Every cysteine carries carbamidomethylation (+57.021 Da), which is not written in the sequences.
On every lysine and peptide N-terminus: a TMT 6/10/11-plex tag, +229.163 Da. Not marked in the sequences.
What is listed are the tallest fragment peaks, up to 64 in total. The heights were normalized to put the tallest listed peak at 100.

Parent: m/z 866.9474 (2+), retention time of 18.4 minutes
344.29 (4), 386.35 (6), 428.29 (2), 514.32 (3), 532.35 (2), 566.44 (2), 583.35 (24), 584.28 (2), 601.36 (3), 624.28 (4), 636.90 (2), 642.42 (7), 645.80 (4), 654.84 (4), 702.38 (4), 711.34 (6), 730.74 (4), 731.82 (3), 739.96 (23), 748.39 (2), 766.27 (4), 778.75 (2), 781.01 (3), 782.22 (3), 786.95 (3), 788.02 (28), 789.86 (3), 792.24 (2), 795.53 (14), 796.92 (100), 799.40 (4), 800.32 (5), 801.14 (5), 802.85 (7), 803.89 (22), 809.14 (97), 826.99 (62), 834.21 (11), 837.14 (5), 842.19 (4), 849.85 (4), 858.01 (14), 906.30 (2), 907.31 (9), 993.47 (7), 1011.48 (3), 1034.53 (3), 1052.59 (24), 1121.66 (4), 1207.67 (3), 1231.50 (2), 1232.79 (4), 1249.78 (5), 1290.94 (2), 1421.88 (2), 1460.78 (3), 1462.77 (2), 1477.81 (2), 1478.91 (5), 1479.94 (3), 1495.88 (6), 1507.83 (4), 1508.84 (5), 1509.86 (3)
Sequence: RQSPEPSPVT[+79.9663]LGR
How sure: moderate, 80%
Close rivals: RQSPEPS[+79.9663]PVTLGR [very weak, 20%]
Organism: Homo sapiens | Precursor neutral mass: 1731.880 Da
Marked peaks (top candidate):
344.29 4 n/a
386.35 6 n/a
428.29 2 n/a
514.32 3 b2
532.35 2 n/a
566.44 2 n/a
583.35 24 b3-18
584.28 2 n/a
601.36 3 n/a
624.28 4 y6-98
636.90 2 n/a
642.42 7 n/a
645.80 4 b10-98(2+)
654.84 4 n/a
702.38 4 b11-98(2+)
711.34 6 y7-98
730.74 4 b12-98(2+)
731.82 3 n/a
739.96 23 n/a
748.39 2 n/a
766.27 4 n/a
778.75 2 n/a
781.01 3 n/a
782.22 3 n/a
786.95 3 n/a
788.02 28 n/a
789.86 3 n/a
792.24 2 y7-17
795.53 14 n/a
796.92 100 n/a
799.40 4 a5
800.32 5 n/a
801.14 5 n/a
802.85 7 n/a
803.89 22 n/a
809.14 97 y7
826.99 62 b5
834.21 11 n/a
837.14 5 n/a
842.19 4 n/a
849.85 4 n/a
858.01 14 precursor-18(2+)
906.30 2 n/a
907.31 9 b6-17
993.47 7 b7-18
1011.48 3 b7
1034.53 3 y10-98
1052.59 24 n/a
1121.66 4 n/a
1207.67 3 b9
1231.50 2 n/a
1232.79 4 n/a
1249.78 5 n/a
1290.94 2 n/a
1421.88 2 n/a
1460.78 3 b12-98
1462.77 2 n/a
1477.81 2 n/a
1478.91 5 n/a
1479.94 3 n/a
1495.88 6 n/a
1507.83 4 n/a
1508.84 5 n/a
1509.86 3 n/a

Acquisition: Sample: Homo sapiens. Sample details: strain: HEK293T; material: cells; extract: phosphopeptide enrichment (Fe-NTA); fraction: 4. The peptides result from digestion with trypsin. Instrument: Orbitrap Fusion Lumos; fragmentation: CID. Fragments were measured at unit resolution, so match them within 0.5 m/z.